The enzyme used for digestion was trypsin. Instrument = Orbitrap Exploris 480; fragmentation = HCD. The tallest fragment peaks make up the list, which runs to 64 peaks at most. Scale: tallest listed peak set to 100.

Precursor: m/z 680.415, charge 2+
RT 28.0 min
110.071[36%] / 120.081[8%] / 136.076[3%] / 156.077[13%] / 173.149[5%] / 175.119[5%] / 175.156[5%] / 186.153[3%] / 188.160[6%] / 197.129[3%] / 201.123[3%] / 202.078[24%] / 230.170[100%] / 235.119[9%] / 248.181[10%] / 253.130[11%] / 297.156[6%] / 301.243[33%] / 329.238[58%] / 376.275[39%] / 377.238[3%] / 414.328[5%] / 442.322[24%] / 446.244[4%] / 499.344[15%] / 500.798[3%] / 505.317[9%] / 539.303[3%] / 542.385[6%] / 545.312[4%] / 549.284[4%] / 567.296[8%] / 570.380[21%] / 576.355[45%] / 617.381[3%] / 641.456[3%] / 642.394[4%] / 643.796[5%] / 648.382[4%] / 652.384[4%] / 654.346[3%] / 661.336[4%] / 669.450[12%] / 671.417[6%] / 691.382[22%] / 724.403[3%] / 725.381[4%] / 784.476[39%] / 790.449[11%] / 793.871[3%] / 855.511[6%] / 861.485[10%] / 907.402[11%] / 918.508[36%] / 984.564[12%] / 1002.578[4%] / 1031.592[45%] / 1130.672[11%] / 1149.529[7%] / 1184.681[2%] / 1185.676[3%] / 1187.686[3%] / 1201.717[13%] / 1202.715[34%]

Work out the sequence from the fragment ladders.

With a charge of 2+, the precursor at m/z 680.415 amounts to 1358.815 Da as a neutral molecule.

Here is the y series, read from the C-terminus and starting from water plus a proton (19.018):
y1 376.275: +357.257 = K(+229.16)
y2 505.317: +129.042 = E
y3 576.355: +71.038 = A
y4 691.382: +115.027 = D
y5 790.449: +99.067 = V
y6 861.485: +71.036 = A
y7 918.508: +57.023 = G
y8 1031.592: +113.084 = L/I
What is left from the last y ion to MH+: 328.23 = V with the terminal +229.16

b ladder (N-terminus first), start = proton (1.007):
b1 329.238: +328.231 = V with the terminal +229.16
b2 442.322: +113.084 = L/I
b3 499.344: +57.022 = G
b4 570.380: +71.036 = A
b5 669.450: +99.070 = V
b6 784.476: +115.026 = D
b7 855.511: +71.035 = A
b8 984.564: +129.053 = E
From the end of the b ladder to the whole peptide (MH+, less water): 357.25 = K(+229.16)

The spectrum is assigned to (tmt)-VLGAVDAEK(tmt), calculated mass 1358.818 Da. Telling L from I takes more than these masses.

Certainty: 0.99
Annotated peaks: 230.17 = whole tag, 301.24 = a1+, 329.24 = b1+, 376.28 = y1+, 414.33 = a2+, 442.32 = b2+, 499.34 = b3+, 505.32 = y2+, 542.39 = a4+, 570.38 = b4+, 576.36 = y3+, 641.46 = a5+, 669.45 = b5+, 691.38 = y4+, 784.48 = b6+, 790.45 = y5+, 855.51 = b7+, 861.49 = y6+, 918.51 = y7+, 984.56 = b8+, 1031.59 = y8+